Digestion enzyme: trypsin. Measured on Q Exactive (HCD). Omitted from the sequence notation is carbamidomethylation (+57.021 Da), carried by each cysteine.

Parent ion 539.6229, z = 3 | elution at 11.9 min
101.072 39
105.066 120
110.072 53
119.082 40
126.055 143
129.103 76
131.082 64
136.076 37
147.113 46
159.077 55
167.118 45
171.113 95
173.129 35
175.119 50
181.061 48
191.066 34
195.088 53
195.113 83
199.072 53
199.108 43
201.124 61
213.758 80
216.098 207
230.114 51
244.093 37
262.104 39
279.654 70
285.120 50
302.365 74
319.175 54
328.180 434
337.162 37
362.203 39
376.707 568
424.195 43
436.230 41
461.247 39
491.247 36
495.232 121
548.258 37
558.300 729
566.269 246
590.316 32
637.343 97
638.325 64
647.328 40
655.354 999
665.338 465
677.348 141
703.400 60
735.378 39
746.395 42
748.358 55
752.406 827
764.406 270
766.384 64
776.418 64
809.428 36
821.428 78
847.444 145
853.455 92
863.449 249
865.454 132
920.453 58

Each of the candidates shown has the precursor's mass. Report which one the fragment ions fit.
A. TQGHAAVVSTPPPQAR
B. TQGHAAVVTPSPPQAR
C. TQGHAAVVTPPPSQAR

Final answer: C, TQGHAAVVTPPPSQAR.

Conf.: almost certain
What each peak is: {"101.072": "Q immonium", "110.072": "H immonium", "167.118": "int PP-CO", "171.113": "int AV", "173.129": "int VT-CO", "175.119": "y1", "195.088": "int GH", "195.113": "int PP", "199.108": "int TP", "201.124": "int VT", "216.098": "int SQ", "230.114": "b2", "279.654": "y5++", "319.175": "y6-H2O++", "328.180": "y6++", "337.162": "int GHAA", "376.707": "y7++", "424.195": "b4", "461.247": "y4", "495.232": "b5", "548.258": "b6-H2O", "558.300": "y5", "566.269": "b6", "637.343": "y6-H2O", "638.325": "y6-NH3", "647.328": "b7-H2O", "655.354": "y6", "665.338": "b7", "677.348": "b14-H2O++", "735.378": "y7-NH3", "746.395": "b8-H2O", "752.406": "y7", "764.406": "b8", "847.444": "b9-H2O", "853.455": "y8", "865.454": "b9"}